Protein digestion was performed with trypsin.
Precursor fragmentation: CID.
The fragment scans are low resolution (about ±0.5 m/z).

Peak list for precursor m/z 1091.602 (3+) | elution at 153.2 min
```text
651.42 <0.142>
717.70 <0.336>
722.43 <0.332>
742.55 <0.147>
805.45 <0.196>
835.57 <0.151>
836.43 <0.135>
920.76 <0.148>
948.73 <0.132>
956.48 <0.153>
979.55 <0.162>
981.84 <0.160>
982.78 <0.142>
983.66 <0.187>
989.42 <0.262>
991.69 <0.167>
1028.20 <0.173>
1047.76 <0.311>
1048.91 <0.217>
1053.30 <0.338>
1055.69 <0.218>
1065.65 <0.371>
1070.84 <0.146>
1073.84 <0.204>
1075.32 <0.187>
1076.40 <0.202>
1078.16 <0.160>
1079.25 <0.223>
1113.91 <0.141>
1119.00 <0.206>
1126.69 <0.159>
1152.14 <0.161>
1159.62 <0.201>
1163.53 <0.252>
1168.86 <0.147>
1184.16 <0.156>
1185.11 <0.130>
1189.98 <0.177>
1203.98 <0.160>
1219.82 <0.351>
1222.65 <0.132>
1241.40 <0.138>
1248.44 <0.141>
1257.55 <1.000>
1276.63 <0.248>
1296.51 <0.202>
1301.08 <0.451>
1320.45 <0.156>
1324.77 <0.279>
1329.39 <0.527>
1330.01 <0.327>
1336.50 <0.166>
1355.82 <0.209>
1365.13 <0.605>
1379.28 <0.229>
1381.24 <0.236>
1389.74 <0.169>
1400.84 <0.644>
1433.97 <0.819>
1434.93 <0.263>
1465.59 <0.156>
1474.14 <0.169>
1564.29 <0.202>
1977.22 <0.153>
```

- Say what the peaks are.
  * 651.42 = y5
* 722.43 = y6
* 835.57 = y7
* 948.73 = y8
* 1047.76 = y9
* 1433.97 = y13
* 717.70 = y13++
* 1977.22 = y18
* 989.42 = y18++
* 1053.30 = y19++
* 1159.62 = y21++
* 1257.55 = y23++
* 1301.08 = y24++
* 1329.39 = y25++
* 1365.13 = y26++
* 1474.14 = y28++
* 1055.69 = b12
* 1168.86 = b13
* 805.45 = b17++
* 920.76 = b19++
* 1078.16 = b22++
* 1113.91 = b23++
* 1163.53 = b24++
* 1219.82 = b25++
* 1276.63 = b26++
* 1564.29 = b31++
* 1248.44 = y23-H2O++
* 1320.45 = y25-H2O++
* 1355.82 = y26-H2O++
* 742.55 = b9-H2O
* 1048.91 = y9 iso1
* 1434.93 = y13 iso1

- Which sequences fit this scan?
  LAAAFAAGSPVVLKPSEETPFAAVILAEIFDK
Confidence: secure, 99%

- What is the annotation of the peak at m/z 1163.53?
  The peak at m/z 1163.53 is b24++: the first 24 residues (LAAAFAAGSPVVLKPSEETPFAAV), charge 2+.